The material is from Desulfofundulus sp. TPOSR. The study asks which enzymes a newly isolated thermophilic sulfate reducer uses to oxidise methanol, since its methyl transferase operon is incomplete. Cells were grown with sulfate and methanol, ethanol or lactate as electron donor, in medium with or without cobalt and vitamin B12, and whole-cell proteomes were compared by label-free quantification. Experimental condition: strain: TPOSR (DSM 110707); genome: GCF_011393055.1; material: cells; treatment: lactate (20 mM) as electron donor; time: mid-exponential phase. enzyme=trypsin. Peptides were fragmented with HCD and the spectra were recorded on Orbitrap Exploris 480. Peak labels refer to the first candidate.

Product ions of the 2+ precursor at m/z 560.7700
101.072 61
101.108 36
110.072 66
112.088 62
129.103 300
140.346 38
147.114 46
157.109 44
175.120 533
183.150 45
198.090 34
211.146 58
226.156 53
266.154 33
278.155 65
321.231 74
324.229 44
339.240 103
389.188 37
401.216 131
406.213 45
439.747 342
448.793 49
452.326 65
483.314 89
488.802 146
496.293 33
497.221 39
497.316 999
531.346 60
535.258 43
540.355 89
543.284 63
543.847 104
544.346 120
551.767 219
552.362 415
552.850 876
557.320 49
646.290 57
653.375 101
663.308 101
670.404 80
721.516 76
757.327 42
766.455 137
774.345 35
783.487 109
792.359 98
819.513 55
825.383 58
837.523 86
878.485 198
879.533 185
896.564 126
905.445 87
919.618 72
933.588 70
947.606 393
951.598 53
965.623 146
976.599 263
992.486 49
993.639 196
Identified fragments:
147.114	y1
278.155	y2
406.213	y3
535.258	y4
663.308	y5
792.359	y6
905.445	y7
992.486	y8
129.103	y1-H2O
389.188	y3-NH3
646.290	y5-NH3
774.345	y6-H2O
198.090	b2-H2O
825.383	b7-H2O
101.072	a1
551.767	precursor-H2O 2+
101.108	immonium K
Putative IDs:
- QSLEQEQMK: probable, 90%
Mods: none; Formula: C45H77N13O18S; Theoretical neutral mass: 1119.5230 Da; Intensity explained: 16%; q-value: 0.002; Protein match: Large ribosomal subunit protein bL19 (rplS, A0A1M6KV44); Protein positions: 5-13; Measured neutral mass: 1119.525 Da; Termini: one end was not made by the enzyme; Order taken from the database: none